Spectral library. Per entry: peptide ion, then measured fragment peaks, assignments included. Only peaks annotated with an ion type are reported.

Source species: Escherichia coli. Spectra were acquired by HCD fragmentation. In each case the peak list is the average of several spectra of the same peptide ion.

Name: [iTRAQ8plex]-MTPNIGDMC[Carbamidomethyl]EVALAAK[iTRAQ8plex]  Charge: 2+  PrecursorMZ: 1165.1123
(104.053;97) Imm-M
(133.043;33) Imm-C(cam)
(212.104;125) int. PN
(290.082;51) int. C[Carbamidomethyl]E
(305.211;311) cleaved tag
(325.188;32) int. PNI
(408.257;155) a1
(436.253;1000) b1
(451.319;578) y1
(497.237;80) int. PNIGD
(509.304;145) a2
(519.291;356) b2-H2O
(522.355;313) y2
(537.301;666) b2
(593.392;310) y3
(706.478;194) y4
(720.407;92) a4
(748.395;172) b4
(777.511;171) y5
(833.483;47) a5
(861.483;203) b5
(876.588;88) y6
(918.507;43) b6
(1033.532;225) b7
(1453.619;88) b10
(1552.690;108) b11
(1553.712;84) b11 isotope
(1623.740;47) b12
(1736.811;44) b13
(1792.917;171) y14
(1807.845;35) b14
Confidence: near certain, 99%

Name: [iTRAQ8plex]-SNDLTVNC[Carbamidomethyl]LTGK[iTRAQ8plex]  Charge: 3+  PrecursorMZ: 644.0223
(133.044;301) Imm-C(cam)
(173.129;120) int. TV-CO
(201.124;93) int. TV
(214.119;122) int. VN
(215.140;74) int. LT
(275.082;220) int. NC[Carbamidomethyl]
(305.211;205) cleaved tag
(392.244;135) b1
(451.317;361) y1
(506.288;154) b2
(508.339;799) y2
(609.387;977) y3
(621.314;1000) b3
(706.400;64) a4
(722.471;220) y4
(734.398;476) b4
(807.456;68) a5
(817.436;649) b5-H2O
(835.446;561) b5
(882.501;70) y5
(916.504;126) b6-H2O
(934.515;215) b6
(996.547;86) y6
(1048.559;187) b7
Confidence: near certain, 99%

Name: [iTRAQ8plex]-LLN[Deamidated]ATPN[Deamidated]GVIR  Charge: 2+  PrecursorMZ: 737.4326
(158.093;108) y1-NH3
(175.120;583) y1
(270.110;35) int. PN[Deamidated]G
(271.178;108) y2-NH3
(288.205;37) y2
(305.210;378) cleaved tag
(369.177;46) int. PN[Deamidated]GV
(390.300;173) a1
(418.296;807) b1
(444.295;1000) y4
(531.384;159) b2
(559.324;105) y5
(639.348;68) y6-NH3
(646.409;285) b3
(656.378;127) y6
(717.443;64) b4
(818.488;66) b5
(828.464;385) y8
(943.492;238) y9
(1030.581;66) b7
(1056.574;248) y10
Confidence: near certain, 99%